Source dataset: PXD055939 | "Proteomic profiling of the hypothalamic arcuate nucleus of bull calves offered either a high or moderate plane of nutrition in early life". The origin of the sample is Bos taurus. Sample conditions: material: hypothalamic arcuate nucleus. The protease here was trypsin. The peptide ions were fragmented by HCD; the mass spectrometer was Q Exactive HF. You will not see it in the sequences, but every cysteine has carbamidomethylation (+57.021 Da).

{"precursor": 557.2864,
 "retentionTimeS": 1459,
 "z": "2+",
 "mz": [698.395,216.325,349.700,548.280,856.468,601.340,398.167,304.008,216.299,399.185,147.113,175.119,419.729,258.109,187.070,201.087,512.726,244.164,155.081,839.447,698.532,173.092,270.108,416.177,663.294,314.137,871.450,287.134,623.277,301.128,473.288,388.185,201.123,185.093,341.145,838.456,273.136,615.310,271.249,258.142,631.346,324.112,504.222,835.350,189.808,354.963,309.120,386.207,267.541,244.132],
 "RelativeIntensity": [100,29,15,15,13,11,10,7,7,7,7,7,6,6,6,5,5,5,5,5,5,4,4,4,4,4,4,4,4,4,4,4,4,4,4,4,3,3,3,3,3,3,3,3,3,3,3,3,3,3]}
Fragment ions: y(1) +R at 175.119, y(4) +GLQ at 473.288, y(6) +GA at 601.340, y(7) +P at 698.395, y(7)(2+) at 349.700, y(9) +GT at 856.468, b(3) +GAE at 258.109, b(5) +GT at 416.177, y(9)-18 at 838.456, y(9)-17 at 839.447, y(9)-18(2+) at 419.729, b(5)-18 at 398.167, b(8)-18 at 623.277, a(5) at 388.185, parent-18(2+) at 548.280, internal-PG at 155.081, internal-AE-28 at 173.092, internal-EG at 187.070, internal-AE at 201.087
Possible sequences:
* GAEGTPGAGLQR	0.90
Modifications: none | Error: +0.7 ppm | Share of listed intensity explained: 60% | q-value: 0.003 | Protein match: Protein phosphatase 1 regulatory subunit (PPP1R12C, A0A3Q1LWP2) | Residues: 438-449 | Taxon: Bos taurus | Observed mass: 1112.558 Da